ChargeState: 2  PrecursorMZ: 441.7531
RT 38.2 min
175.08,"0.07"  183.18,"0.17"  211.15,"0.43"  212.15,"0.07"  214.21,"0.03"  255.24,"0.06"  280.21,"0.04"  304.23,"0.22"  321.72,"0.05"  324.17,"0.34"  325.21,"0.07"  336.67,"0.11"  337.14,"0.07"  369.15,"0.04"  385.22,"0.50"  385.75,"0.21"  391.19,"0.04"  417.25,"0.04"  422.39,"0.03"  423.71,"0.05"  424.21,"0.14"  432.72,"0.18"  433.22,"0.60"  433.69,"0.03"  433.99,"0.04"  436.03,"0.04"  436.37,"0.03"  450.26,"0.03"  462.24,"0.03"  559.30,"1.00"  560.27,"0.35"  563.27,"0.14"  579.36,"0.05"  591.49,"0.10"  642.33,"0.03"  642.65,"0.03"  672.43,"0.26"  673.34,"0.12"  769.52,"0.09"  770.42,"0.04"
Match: IPIPASER
How sure: 99%
Molecular formula: C39H67N11O12; Theoretical neutral mass: 881.4971 Da; Matched intensity: 75%; Organism: Prymnesium parvum
Peak assignments: {"175.08": "y1", "304.23": "y2", "391.19": "y3", "462.24": "y4", "559.30": "y5", "280.21": "y5²⁺", "672.43": "y6", "336.67": "y6²⁺", "769.52": "y7", "385.22": "y7²⁺", "211.15": "b2", "324.17": "b3", "579.36": "b6", "183.18": "a2", "433.22": "precursor-H2O²⁺", "560.27": "y5+i", "673.34": "y6+i", "770.42": "y7+i"}

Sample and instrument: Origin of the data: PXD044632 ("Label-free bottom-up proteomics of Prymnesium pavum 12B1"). The analysed material came from Prymnesium parvum. Recorded for this sample: strain: 12B1; material: lyophilized cell pellet; extract: tryptic peptides (urea/SDS lysate). The protease used was trypsin. For these measurements the instrument was Orbitrap Fusion and fragmentation was done by CID. Fragments were measured at unit resolution, so match them within 0.5 m/z.